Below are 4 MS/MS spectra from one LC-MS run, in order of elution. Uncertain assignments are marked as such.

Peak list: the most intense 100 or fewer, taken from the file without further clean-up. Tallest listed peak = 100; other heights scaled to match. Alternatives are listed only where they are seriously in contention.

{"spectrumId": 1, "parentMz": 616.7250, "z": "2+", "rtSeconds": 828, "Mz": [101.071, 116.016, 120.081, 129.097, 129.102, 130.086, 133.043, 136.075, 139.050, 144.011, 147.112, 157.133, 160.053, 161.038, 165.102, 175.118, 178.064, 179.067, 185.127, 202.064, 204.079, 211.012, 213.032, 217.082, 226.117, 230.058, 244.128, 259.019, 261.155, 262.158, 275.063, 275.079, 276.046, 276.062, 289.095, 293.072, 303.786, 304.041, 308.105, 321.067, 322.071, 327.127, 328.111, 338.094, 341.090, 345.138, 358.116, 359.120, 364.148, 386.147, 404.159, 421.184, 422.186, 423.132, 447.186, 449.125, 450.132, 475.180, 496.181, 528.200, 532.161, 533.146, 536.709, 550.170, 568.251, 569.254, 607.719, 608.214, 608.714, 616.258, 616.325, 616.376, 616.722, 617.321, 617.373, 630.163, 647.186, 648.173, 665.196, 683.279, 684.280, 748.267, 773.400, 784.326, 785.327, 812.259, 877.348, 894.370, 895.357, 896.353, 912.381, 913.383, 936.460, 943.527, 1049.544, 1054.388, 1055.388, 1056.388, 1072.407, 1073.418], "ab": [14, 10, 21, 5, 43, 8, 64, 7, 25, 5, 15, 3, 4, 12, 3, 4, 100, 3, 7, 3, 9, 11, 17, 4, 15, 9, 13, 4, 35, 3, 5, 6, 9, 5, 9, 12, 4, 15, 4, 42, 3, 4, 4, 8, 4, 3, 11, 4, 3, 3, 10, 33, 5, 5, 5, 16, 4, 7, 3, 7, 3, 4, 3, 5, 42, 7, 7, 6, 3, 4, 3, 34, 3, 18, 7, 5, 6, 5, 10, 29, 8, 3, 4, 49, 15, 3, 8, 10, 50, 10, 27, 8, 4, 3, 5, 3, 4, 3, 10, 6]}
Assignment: C(cam)C(cam)QTDFC(cam)NK
Reliability: moderate
Peak annotations:
immonium Q	101.071
immonium F	120.081
y1-18	129.102
y1-17	130.086
a1	133.043
y1	147.112
int TD	217.082
y2-17	244.128
y2	261.155
y2 M+1	262.158
int C(cam)N	275.079
int C(cam)Q	289.095
a2	293.072
int FC(cam)	308.105
b2	321.067
b2 M+1	322.071
int QTD-18	327.127
int QTD	345.138
int TDF	364.148
y3-17	404.159
y3	421.184
y3 M+1	422.186
int DFC(cam)	423.132
b3	449.125
b3 M+1	450.132
y8-17^2	528.200
b4-18	532.161
b4-17	533.146
y8^2	536.709
b4	550.170
y4	568.251
y4 M+1	569.254
precursor-18^2	607.719
precursor^2	616.722
b5-18	647.186
b5-17	648.173
b5	665.196
y5	683.279
y5 M+1	684.280
y6	784.326
y6 M+1	785.327
b6	812.259
y7-18	894.370
y7-17	895.357
y7-17 M+1	896.353
y7	912.381
y7 M+1	913.383
y8-17	1055.388
y8-17 M+1	1056.388
y8	1072.407
y8 M+1	1073.418

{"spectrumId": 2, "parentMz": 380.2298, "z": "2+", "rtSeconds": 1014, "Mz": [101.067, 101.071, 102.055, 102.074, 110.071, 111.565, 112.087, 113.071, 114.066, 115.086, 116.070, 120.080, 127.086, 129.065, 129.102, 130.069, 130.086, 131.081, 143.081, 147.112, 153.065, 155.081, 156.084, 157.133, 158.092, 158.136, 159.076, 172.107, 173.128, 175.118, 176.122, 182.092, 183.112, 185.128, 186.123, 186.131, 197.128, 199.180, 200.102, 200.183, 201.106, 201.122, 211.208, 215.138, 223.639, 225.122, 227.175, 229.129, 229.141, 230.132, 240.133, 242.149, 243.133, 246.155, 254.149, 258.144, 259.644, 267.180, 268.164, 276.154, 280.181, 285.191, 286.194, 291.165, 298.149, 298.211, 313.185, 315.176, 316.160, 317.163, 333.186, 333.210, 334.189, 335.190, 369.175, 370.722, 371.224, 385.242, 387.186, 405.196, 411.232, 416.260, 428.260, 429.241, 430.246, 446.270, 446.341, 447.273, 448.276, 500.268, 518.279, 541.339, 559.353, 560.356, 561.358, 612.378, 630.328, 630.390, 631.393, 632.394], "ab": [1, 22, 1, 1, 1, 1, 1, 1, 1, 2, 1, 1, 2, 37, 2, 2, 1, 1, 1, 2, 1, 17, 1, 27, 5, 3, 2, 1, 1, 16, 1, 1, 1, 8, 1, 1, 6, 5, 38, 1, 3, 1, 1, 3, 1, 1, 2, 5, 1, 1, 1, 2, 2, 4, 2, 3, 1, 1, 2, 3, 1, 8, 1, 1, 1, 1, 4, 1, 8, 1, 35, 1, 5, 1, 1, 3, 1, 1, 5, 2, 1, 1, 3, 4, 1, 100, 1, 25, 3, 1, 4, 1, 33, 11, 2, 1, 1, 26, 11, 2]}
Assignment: GAAIISAR as its M+1 isotope
Reliability: very high
Intensity explained: 86%
Peak annotations:
a2	101.071
a2 M+1	102.074
immonium R-17	112.087
int AA-28	115.086
b2	129.065
b2 M+1	130.069
int SA-28	131.081
int AA	143.081
int AI-28	157.133
y1-17	158.092
int AI-28 M+1	158.136
int SA	159.076
a3	172.107
int IS-28	173.128
y1	175.118
y1 M+1	176.122
b3-18	182.092
int IS-18	183.112
int AI	185.128
int AI M+1	186.131
int II-28	199.180
b3	200.102
int II-28 M+1	200.183
b3 M+1	201.106
int IS	201.122
y4^2	223.639
int II	227.175
y2-17	229.129
y2-17 M+1	230.132
y2	246.155
y5^2	280.181
a4	285.191
a4 M+1	286.194
int AII	298.211
b4	313.185
y3-18	315.176
y3-17	316.160
y3-17 M+1	317.163
y3	333.186
y3 M+1	334.189
y3 M+2	335.190
precursor-18^2	370.722
precursor-18^2 M+1	371.224
int AIIS	385.242
y4-18	428.260
y4-17	429.241
y4-17 M+1	430.246
y4	446.270
y4 M+1	447.273
y4 M+2	448.276
y5-18	541.339
y5	559.353
y5 M+1	560.356
y5 M+2	561.358
y6-18	612.378
y6	630.390
y6 M+1	631.393
y6 M+2	632.394

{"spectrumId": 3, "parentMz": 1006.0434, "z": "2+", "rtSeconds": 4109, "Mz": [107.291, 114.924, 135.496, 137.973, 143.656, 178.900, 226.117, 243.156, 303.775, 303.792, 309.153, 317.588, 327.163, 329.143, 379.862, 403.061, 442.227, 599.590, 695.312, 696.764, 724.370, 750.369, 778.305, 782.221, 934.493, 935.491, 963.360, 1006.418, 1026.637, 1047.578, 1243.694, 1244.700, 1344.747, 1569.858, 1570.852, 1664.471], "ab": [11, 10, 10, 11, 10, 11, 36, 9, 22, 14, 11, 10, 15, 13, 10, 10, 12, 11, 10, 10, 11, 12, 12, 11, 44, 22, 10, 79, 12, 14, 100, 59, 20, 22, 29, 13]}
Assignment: IGVGDPQTPVLPSIEGIYR
Reliability: high
Intensity explained: 51% | Peptide ends: one end was not made by the enzyme
Peak annotations:
int PQT-18	309.153
int PQT	327.163
int GVGD	329.143
b5	442.227
b8-18	750.369
y8	934.493
y8 M+1	935.491
y9	1047.578
y11	1243.694
y11 M+1	1244.700
y12	1344.747
y14	1569.858
y14 M+1	1570.852

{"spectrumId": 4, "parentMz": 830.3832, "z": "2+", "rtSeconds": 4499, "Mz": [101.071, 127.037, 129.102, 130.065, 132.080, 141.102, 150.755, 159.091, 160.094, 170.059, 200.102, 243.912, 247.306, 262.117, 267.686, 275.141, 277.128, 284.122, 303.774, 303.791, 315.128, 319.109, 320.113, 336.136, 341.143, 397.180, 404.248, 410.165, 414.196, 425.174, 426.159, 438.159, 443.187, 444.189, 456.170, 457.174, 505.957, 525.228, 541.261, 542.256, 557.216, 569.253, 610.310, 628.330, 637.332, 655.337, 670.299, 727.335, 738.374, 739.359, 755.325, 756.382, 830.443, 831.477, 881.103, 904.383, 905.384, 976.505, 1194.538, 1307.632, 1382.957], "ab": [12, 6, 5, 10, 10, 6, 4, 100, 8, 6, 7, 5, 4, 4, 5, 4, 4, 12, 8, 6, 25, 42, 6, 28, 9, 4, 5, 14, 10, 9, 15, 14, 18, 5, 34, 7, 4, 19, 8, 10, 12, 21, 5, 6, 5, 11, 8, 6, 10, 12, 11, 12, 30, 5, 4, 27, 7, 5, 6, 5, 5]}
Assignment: QDAQVLTPADGDLWM
Reliability: high
Intensity explained: 60% | Peptide ends: one end was not made by the enzyme
Peak annotations:
a1	101.071
immonium W	159.091
immonium W M+1	160.094
int AQ	200.102
int PAD	284.122
b3	315.128
y2	336.136
int PADG	341.143
int DAQV	414.196
b4-18	425.174
b4-17	426.159
b4	443.187
b4 M+1	444.189
int PADGD	456.170
int PADGD M+1	457.174
b5-17	525.228
b5	542.256
int PADGDL	569.253
b6-18	637.332
b6	655.337
b7-18	738.374
b7-17	739.359
b7	756.382
y8	904.383
y8 M+1	905.384

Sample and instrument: organism=Actinia fragacea. Proteins were digested with trypsin. Fragmentation was carried out by HCD, with Q Exactive HF as the instrument.